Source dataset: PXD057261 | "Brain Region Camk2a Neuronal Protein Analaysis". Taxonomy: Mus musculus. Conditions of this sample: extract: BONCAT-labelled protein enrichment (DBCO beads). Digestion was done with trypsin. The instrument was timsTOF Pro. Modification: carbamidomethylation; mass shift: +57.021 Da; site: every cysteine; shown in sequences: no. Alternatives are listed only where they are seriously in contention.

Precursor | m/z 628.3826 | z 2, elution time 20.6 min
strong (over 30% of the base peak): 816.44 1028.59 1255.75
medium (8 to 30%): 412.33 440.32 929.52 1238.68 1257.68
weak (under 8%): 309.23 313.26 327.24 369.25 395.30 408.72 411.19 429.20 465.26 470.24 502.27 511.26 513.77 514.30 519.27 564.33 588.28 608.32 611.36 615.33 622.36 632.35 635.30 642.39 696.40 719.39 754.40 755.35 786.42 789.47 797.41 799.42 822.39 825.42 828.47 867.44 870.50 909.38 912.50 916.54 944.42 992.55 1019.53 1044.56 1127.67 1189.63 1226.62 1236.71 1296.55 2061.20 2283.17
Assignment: KVVLPSLACLR (99%)
Modifications: only the fixed ones
Molecular formula: C56H102N16O14S
Calculated mass: 1254.7482 Da
Intensity explained: 53%
Bonds covered: 7 of 10
Fragment annotation: 519.27: y4, 632.35: y5, 719.39: y6, 816.44: y7, 408.72: y7²⁺, 929.52: y8, 465.26: y8²⁺, 1028.59: y9, 1127.67: y10, 564.33: y10²⁺, 327.24: b3, 440.32: b4, 369.25: b7²⁺, 615.33: y5-NH3, 799.42: y7-NH3, 912.50: y8-NH3, 309.23: b3-H2O, 412.33: a4